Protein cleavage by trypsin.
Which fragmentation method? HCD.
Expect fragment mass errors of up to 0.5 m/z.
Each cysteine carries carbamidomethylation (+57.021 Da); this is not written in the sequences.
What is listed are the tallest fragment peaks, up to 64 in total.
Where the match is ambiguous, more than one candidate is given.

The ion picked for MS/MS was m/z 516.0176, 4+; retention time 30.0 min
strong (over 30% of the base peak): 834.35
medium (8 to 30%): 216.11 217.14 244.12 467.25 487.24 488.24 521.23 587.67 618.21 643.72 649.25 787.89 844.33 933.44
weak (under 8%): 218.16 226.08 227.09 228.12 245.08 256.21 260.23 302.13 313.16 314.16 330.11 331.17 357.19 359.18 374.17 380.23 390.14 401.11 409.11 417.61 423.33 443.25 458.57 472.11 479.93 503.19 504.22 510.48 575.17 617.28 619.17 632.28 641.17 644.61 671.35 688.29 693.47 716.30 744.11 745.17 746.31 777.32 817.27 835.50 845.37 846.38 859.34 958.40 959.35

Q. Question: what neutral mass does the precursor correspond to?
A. Taking the proton mass 1.00728 off the m/z and then multiplying by 4 gives 2060.041 Da.

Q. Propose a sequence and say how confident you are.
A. MINESTVLSKNPEMPSRK
Probability correct: 0.99
Close rivals: none found

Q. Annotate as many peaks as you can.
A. 217.14 (a2), 227.09 (b2-H2O), 244.12 (y4++), 359.18 (b3), 390.14 (y3), 487.24 (y4), 575.17 (b5), 587.67 (y10++), 618.21 (y5), 619.17 (y5 13C), 643.72 (y11++), 649.25 (b12-NH3++ or b12-H2O++), 693.47 (y12++), 787.89 (b14++ or y14++), 844.33 (y7), 845.37 (y7 13C)

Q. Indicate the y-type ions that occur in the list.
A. y3, y4, y5, y7, y10, y11 and y12.